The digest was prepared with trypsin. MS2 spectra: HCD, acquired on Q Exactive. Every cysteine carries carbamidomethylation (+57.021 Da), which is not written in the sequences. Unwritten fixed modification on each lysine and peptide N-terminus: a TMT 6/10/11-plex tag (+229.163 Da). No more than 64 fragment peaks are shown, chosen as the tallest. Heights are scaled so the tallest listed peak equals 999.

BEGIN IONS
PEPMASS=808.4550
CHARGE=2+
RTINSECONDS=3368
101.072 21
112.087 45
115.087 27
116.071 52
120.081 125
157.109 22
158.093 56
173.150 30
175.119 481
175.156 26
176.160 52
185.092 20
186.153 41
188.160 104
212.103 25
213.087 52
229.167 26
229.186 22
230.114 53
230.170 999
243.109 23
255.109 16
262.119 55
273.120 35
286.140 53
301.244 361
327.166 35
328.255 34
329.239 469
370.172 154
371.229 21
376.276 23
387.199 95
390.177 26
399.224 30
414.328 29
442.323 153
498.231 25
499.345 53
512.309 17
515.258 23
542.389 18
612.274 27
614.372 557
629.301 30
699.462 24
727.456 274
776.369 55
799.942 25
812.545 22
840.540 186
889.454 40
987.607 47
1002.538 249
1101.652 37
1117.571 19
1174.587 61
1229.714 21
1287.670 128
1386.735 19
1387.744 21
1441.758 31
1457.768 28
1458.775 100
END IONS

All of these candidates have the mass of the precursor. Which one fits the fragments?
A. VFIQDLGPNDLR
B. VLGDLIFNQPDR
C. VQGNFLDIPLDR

Select B (VLGDLIFNQPDR).

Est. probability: 99%
Ions assigned:
m/z 101.072: Q immonium
m/z 112.087: R-NH3 immonium
m/z 120.081: F immonium
m/z 157.109: y1-H2O
m/z 158.093: y1-NH3
m/z 175.119: y1
m/z 185.092: internal PD-CO
m/z 213.087: internal PD
m/z 230.170: intact tag
m/z 243.109: internal NQ
m/z 262.119: internal FN
m/z 273.120: y2-NH3
m/z 286.140: internal LGD
m/z 301.244: a1
m/z 329.239: b1
m/z 370.172: y3-NH3
m/z 387.199: y3
m/z 390.177: internal FNQ
m/z 399.224: internal LGDL
m/z 414.328: a2
m/z 442.323: b2
m/z 498.231: y4-NH3
m/z 499.345: b3
m/z 515.258: y4
m/z 612.274: y5-NH3
m/z 614.372: b4
m/z 629.301: y5
m/z 699.462: a5
m/z 727.456: b5
m/z 776.369: y6
m/z 799.942: prec-NH3++
m/z 812.545: a6
m/z 840.540: b6
m/z 889.454: y7
m/z 987.607: b7
m/z 1002.538: y8
m/z 1101.652: b8
m/z 1117.571: y9
m/z 1174.587: y10
m/z 1229.714: b9
m/z 1287.670: y11